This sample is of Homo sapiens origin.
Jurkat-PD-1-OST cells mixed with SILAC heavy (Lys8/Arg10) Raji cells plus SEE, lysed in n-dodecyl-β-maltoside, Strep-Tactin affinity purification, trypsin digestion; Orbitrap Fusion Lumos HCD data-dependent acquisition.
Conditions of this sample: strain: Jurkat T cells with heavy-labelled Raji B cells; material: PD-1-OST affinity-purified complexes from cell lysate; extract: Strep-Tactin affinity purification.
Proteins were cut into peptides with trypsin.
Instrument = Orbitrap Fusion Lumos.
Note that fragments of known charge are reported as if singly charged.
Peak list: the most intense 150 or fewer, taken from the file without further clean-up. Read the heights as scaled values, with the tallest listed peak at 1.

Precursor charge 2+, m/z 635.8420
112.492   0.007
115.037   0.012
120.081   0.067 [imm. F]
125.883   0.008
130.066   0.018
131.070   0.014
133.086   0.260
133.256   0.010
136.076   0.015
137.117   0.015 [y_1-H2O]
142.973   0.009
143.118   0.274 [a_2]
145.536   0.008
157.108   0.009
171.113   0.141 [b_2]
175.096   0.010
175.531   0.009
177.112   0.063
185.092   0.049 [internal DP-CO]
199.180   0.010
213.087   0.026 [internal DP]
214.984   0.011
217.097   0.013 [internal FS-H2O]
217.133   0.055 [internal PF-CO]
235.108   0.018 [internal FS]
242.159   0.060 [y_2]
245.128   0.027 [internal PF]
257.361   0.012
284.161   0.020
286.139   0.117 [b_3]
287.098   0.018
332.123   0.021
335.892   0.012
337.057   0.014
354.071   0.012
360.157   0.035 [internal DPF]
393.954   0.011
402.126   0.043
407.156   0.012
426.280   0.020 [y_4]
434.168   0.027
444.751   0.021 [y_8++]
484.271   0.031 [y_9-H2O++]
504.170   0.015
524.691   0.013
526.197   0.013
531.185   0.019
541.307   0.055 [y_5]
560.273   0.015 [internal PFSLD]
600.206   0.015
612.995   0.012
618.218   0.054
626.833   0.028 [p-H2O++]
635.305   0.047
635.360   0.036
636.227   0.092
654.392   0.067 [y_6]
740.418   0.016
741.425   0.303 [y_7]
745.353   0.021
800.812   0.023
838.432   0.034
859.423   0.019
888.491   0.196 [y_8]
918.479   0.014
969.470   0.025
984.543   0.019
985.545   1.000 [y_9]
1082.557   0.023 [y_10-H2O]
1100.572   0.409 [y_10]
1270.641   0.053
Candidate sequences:
* GIDPFSLDALSK(+8.01) (99%)
Mass error: -0.1 ppm
Bond coverage: 8 of 11
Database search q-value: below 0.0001
Taxon: Homo sapiens
Measured neutral mass: 1269.669 Da